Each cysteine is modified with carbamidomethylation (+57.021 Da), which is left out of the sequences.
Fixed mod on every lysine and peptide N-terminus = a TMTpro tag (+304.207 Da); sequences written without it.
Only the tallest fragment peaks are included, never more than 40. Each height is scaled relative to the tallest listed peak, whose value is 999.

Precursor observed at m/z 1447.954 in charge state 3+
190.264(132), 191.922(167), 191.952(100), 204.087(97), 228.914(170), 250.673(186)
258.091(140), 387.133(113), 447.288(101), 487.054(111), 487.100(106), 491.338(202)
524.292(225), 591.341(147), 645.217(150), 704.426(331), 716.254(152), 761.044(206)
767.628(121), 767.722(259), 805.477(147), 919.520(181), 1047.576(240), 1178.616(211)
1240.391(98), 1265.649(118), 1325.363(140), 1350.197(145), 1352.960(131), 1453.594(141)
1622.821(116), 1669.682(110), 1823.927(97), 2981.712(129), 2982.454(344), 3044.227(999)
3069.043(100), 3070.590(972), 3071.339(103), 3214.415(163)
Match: AASGITNQMSIDELS[Phospho]PCEEEAPSSPAEDEHNQN[Deamidated]GNLD
Confidence in the match: toss-up
Close rivals: AASGITNQMSIDELSPCEEEAPSS[Phospho]PAEDEHNQNGNLD at M+1 (long shot); AASGITNQMSIDELS[Phospho]PCEEEAPSSPAEDEHN[Deamidated]QNGNLD (long shot); AASGITNQMSIDELS[Phospho]PCEEEAPSSPAEDEHNQNGN[Deamidated]LD (long shot)
Ions assigned for the first candidate:
387.133	int(PCE)
447.288	b2
591.341	b4
645.217	int(PCEEE)
704.426	b5
716.254	int(PCEEEA)
805.477	b6
919.520	b7
1047.576	b8
1178.616	b9
1265.649	b10
1453.594	y13
1622.821	b13

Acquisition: Sample origin: Mus musculus. Experimental condition: material: whole brain; time: postnatal day 21; extract: phosphopeptide immunoaffinity enrichment. Cleavage enzyme: trypsin. For these measurements the instrument was Orbitrap Fusion and fragmentation was done by HCD.